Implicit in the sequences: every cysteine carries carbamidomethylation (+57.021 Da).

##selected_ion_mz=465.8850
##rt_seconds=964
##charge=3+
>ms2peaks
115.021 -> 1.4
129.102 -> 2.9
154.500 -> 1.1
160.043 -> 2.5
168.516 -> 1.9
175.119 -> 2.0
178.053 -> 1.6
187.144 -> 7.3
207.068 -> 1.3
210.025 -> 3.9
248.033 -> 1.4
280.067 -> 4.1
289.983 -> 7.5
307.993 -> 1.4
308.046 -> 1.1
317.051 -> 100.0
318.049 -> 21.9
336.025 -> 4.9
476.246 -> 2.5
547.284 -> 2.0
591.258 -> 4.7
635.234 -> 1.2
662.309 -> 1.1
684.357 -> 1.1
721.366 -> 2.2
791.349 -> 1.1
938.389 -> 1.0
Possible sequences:
  TLDKM(ox)EDASVDR, probability 90%
Modified residues: oxidation on M5
Theoretical neutral mass: 1394.6348 Da
Precursor error: -1.1 ppm
Share of listed intensity explained: 12%
Bonds covered: 7 of 11
Precursor neutral mass: 1394.633 Da
Identified fragments: 175.119 = y1, 476.246 = y4, 547.284 = y5, 662.309 = y6, 791.349 = y7, 938.389 = y8, 591.258 = y10^2, 187.144 = a2

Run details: The peptides come from proteins digested with trypsin. Acquisition was done on Orbitrap Ascend.